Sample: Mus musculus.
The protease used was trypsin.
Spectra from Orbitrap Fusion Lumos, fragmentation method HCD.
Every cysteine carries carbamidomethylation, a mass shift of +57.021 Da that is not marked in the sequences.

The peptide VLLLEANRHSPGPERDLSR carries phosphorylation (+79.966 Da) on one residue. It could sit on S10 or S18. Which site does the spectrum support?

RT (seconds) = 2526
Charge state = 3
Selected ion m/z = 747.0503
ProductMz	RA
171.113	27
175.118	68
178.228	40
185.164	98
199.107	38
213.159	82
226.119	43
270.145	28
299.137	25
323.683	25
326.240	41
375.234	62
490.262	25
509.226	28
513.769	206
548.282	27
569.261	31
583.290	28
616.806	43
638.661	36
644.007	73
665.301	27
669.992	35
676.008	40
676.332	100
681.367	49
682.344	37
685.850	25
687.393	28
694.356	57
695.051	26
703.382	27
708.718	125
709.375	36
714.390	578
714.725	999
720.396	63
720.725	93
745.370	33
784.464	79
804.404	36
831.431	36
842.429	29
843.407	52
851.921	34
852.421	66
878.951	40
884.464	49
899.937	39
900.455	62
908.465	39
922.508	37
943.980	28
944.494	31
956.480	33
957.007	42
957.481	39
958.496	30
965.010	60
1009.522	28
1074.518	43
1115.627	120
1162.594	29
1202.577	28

On the basis of y3 at 375.234, y4 at 490.262 and y9^2+ at 513.769, the site that fits is S10, not S18. The modification is placed on S10, which gives VLLLEANRHS(+79.97)PGPERDLSR.

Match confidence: 99%
Fragment matches: 175.12 -> y1, 375.23 -> y3, 490.26 -> y4, 323.68 -> y5^2+, 513.77 -> y9^2+, 676.33 -> y17^3+, 213.16 -> b2, 326.24 -> b3, 548.28 -> y10-98^2+, 616.81 -> y11-98^2+, 851.92 -> y15-98^2+, 908.47 -> y16-98^2+, 965.01 -> y17-98^2+, 1115.63 -> b10-98, 185.16 -> a2, 714.39 -> p-98^3+, 714.73 -> p-98^3+ isotope, 852.42 -> y15-98^2+ isotope